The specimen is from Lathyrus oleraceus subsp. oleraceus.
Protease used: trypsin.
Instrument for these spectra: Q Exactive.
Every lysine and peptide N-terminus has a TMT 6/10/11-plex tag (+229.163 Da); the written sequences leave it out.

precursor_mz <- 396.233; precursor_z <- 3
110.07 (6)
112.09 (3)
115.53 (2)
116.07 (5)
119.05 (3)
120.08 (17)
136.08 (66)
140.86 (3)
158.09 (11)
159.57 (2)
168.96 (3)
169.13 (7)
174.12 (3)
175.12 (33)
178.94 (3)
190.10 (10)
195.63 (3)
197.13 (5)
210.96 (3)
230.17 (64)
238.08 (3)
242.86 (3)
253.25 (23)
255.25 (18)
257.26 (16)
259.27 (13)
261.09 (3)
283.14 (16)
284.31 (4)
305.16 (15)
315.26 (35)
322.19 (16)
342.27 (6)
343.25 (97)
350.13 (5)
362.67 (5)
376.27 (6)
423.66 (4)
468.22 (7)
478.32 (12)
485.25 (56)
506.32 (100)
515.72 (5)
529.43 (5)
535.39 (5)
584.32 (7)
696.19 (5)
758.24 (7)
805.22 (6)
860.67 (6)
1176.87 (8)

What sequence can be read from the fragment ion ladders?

With m/z 396.233 and charge 3+, the precursor has a neutral mass of 1185.677 Da.

y series, reading in from the C-terminus, initial value water plus a proton (19.018):
y1 175.12: +156.10 = R
y2 322.19: +147.07 = F
y3 485.25: +163.06 = Y
y4 584.32: +99.07 = V
Interval from the last y ion to the full peptide (MH+): 602.36 = an unread stretch

b-ion series, N-terminus onward, starting at 1.007 (a proton):
b1 343.25: +342.24 = L/I with the terminal +229.16
b2 506.32: +163.07 = Y

Joining the ladders at b 506.32 and y 584.32: 97.05 = P

The spectrum matches IYPVYFR, whose calculated mass is 1185.675 Da. Telling L from I takes more than these masses.

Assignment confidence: 0.99
Fragment assignments: {"y1 +R": 175.12, "y2 +F": 322.19, "y3 +Y": 485.25, "y4 +V": 584.32, "b1 +I": 343.25, "b2 +Y": 506.32, "y1-NH3": 158.09, "y2-NH3": 305.16, "y3-NH3": 468.22, "a1": 315.26, "a2": 478.32, "PV-CO internal": 169.13, "PV internal": 197.13, "imm R-NH3": 112.09, "imm F": 120.08, "imm Y": 136.08, "intact tag": 230.17}